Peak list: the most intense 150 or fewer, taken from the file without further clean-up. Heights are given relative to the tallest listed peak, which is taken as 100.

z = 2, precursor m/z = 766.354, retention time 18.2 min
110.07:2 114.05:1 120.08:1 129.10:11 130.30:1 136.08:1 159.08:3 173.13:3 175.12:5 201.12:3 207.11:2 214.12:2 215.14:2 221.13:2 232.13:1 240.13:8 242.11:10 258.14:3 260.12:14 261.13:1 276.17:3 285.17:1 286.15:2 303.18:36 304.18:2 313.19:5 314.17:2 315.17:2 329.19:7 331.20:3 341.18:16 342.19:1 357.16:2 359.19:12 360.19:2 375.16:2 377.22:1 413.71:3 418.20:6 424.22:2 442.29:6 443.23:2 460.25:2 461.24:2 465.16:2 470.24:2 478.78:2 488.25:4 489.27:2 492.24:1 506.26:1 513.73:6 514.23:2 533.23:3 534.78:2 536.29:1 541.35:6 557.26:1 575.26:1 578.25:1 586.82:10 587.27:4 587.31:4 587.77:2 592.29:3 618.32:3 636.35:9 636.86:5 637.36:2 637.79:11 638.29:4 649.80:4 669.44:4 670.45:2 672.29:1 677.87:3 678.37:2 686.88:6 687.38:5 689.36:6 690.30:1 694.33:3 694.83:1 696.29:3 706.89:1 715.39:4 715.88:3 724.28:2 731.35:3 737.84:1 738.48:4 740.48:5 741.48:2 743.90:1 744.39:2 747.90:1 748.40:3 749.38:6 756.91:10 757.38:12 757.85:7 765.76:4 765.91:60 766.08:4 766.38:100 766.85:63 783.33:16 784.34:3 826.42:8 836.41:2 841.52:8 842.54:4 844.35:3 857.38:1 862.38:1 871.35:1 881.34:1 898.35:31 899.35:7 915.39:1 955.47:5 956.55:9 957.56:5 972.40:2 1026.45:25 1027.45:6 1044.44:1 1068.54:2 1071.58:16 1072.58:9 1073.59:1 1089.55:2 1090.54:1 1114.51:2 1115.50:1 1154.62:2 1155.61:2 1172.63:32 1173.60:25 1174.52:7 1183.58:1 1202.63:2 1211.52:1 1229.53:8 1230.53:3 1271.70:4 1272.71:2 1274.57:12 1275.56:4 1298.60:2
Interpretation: GSITFKDSYDDQR - high
Modifications: none | Molecular formula: C65H98N18O25 | Backbone bonds with an ion: 12 of 12 | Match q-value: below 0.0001 | Protein match: Enterotoxin (Amuc_0216, B2UMB0) | Position in protein: 799-811 | Species: Akkermansia muciniphila | Precursor neutral mass: 1530.693 Da | Residues the ladder does not order: none
Annotation:
mz,ion
175.12,y1
303.18,y2
418.20,y3
533.23,y4
696.29,y5
783.33,y6
898.35,y7
1026.45,y8
513.73,y8²⁺
1274.57,y10
637.79,y10²⁺
694.33,y11²⁺
737.84,y12²⁺
258.14,b3
359.19,b4
506.26,b5
749.38,b7
836.41,b8
1114.51,b10
1229.53,b11
285.17,y2-H2O
286.15,y2-NH3
240.13,b3-H2O
341.18,b4-H2O
488.25,b5-H2O
1211.52,b11-H2O
331.20,a4
377.22,int(TFK)
492.24,int(TFKD)
120.08,imm(F)
136.08,imm(Y)
304.18,y2 iso1
342.19,b4-H2O iso1
360.19,b4 iso1
514.23,y8²⁺ iso1
638.29,y10²⁺ iso1
694.83,y11²⁺ iso1
784.34,y6 iso1
899.35,y7 iso1
1027.45,y8 iso1
1230.53,b11 iso1
1275.56,y10 iso1

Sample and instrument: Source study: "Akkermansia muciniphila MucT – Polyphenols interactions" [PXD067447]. Sample organism: Akkermansia muciniphila ATCC BAA-835. Conditions of this sample: strain: MucT (ATCC BAA-835); material: cells; medium: basal medium; treatment: vehicle control; time: 12 h. Digestion enzyme: trypsin. Instrument: Orbitrap Exploris 480 (fragmentation by HCD).